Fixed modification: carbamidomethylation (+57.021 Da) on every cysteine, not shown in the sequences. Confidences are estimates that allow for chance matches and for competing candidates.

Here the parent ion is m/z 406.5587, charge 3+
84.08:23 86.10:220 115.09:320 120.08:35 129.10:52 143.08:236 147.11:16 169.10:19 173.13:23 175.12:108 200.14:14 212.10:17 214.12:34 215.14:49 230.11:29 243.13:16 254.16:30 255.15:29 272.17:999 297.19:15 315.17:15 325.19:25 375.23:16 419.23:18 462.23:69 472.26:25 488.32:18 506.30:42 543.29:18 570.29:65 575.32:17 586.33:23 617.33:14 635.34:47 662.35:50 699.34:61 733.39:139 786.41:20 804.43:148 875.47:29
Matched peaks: 175.12 -> y1; 272.17 -> y2; 586.33 -> y5; 733.39 -> y6; 143.08 -> b2; 214.12 -> b3; 254.16 -> y2-H2O; 255.15 -> y2-NH3; 115.09 -> a2; 200.14 -> internal AK; 212.10 -> internal AAS-H2O; 230.11 -> internal AAS; 315.17 -> internal AKD; 419.23 -> internal ASIF; 462.23 -> internal FAKD; 84.08 -> imm(K-NH3); 86.10 -> imm(L/I); 120.08 -> imm(F)
Matches:
1) AAAASIFAKDPR - 0.99
Formula: C54H88N16O16; Calculated mass: 1216.6564 Da; Error: -1.8 ppm; Share of listed intensity explained: 75%; Bond coverage: 6 of 11; Order not shown by the fragments: A4-I6, A8-D10

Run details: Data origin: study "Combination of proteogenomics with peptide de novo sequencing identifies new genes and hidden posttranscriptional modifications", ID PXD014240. The specimen is from Sordaria macrospora. Protease for the digest: trypsin.